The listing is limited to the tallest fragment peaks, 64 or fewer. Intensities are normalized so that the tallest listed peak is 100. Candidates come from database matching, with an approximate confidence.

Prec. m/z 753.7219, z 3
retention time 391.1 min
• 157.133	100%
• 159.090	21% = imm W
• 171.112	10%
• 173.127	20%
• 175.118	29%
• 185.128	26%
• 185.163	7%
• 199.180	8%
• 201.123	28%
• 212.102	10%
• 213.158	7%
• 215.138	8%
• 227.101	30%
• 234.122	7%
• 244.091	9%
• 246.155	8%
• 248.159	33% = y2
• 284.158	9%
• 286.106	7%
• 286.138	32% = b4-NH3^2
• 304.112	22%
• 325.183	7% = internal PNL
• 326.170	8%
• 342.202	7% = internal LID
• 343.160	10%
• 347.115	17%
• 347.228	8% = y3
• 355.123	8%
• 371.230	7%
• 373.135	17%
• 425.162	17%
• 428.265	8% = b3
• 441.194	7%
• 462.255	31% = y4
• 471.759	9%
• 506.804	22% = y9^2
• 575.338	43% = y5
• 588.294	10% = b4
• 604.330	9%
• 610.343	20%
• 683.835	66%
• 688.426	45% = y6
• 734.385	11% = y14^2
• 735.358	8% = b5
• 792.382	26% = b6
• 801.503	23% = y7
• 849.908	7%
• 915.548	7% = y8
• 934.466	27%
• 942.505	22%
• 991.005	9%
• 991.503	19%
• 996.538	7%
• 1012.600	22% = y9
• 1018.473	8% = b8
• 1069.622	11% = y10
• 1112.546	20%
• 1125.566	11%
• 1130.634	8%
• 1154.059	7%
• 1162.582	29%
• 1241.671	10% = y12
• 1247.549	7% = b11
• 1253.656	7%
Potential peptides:
* KIWC(cam)FGPEGN(deam)GPNLLIDVTK [0.98]
Modifications: carbamidomethylation on C4 and deamidation on N10; Chemical formula: C103H159N25O30S; Theoretical neutral mass: 2258.1405 Da; Matched intensity: 36%; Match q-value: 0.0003; Measured neutral mass: 2258.144 Da; Order taken from the database: K1-W3, P7-E8, G9-N10, T19-K20

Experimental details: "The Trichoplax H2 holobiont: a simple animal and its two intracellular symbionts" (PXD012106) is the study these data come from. Organism of origin: Trichoplax sp. H2. Conditions of this sample: material: whole animals. Proteolytic enzyme: trypsin. How were the spectra acquired? On Q Exactive, using HCD.